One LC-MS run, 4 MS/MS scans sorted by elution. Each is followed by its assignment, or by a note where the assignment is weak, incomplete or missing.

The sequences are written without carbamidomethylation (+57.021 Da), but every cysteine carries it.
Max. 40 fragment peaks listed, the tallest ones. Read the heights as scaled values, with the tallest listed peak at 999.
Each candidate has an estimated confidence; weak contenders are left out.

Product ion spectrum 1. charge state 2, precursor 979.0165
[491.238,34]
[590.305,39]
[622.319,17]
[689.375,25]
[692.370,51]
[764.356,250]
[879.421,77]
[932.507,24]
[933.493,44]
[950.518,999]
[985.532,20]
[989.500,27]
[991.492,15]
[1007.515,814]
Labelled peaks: nothing assigned
Call: none found

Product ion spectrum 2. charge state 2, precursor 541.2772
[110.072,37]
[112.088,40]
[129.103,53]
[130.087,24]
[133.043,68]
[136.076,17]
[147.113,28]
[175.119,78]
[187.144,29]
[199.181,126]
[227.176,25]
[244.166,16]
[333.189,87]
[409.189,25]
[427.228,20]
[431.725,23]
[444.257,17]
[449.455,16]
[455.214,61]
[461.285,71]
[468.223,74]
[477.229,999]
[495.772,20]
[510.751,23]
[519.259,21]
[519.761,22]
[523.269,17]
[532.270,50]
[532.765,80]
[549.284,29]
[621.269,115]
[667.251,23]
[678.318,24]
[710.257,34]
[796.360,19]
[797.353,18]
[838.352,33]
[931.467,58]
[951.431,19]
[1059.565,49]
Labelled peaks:
m/z 147.113: y1 +K
m/z 461.285: y4 +GTR
m/z 227.176: b2 +LL
m/z 621.269: b5 +CPD(na)
m/z 468.223: b8^2 +GTR
m/z 129.103: y1-H2O
m/z 130.087: y1-NH3
m/z 444.257: y4-NH3
m/z 678.318: y6-NH3
m/z 838.352: y7-NH3
m/z 951.431: y8-NH3
m/z 199.181: a2
m/z 532.270: precursor-H2O^2
m/z 532.765: precursor-NH3^2
m/z 112.088: imm. R-NH3
m/z 133.043: imm. C(cam)
Call: LLCPDGTRK with a sodium ion in place of a proton (+21.982 Da); the site is not settled - possible, 40%

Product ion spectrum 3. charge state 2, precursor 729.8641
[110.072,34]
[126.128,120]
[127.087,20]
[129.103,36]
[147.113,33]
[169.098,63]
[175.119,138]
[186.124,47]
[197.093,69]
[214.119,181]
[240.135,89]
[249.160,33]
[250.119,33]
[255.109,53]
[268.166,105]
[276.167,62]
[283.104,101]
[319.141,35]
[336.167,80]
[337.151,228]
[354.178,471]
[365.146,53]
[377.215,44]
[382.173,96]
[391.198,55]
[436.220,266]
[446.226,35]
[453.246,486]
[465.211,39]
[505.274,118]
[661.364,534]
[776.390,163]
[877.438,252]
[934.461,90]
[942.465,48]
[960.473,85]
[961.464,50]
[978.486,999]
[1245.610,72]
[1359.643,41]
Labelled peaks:
m/z 175.119: y1 +R
m/z 276.167: y2 +T
m/z 377.215: y3 +T
m/z 505.274: y4 +Q
m/z 661.364: y6 +GV
m/z 776.390: y7 +D
m/z 877.438: y8 +T
m/z 978.486: y9 +T
m/z 1245.610: y12 +D(-h2o)AV
m/z 1359.643: y13 +N
m/z 214.119: b2 +VN
m/z 382.173: b4 +D(-h2o)A
m/z 960.473: y9-H2O
m/z 961.464: y9-NH3
m/z 197.093: b2-NH3
m/z 365.146: b4-NH3
m/z 186.124: a2
m/z 354.178: a4
m/z 283.104: ND(-h2o)A internal
Call: VND(-h2o)AVTTDGVQTTR - probable, 90%

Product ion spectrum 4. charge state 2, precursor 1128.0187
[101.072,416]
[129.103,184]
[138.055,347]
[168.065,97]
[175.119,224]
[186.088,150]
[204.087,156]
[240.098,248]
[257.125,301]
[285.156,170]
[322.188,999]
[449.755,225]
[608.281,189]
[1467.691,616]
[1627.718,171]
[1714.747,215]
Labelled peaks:
m/z 175.119: y1 +R
m/z 322.188: y2 +F
m/z 608.281: y5 +NGD
m/z 1467.691: y13
m/z 1627.718: y14 +C
m/z 1714.747: y15 +S
m/z 285.156: b3 +VGQ
m/z 129.103: a2
m/z 186.088: GQ internal
m/z 257.125: QQ internal
m/z 101.072: imm. Q
Call: VGQQQSCPTCSTSLLNGDFR - probable, 90%

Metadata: Organism(s): Equus caballus. Protease for the digest: trypsin. Spectra from Q Exactive.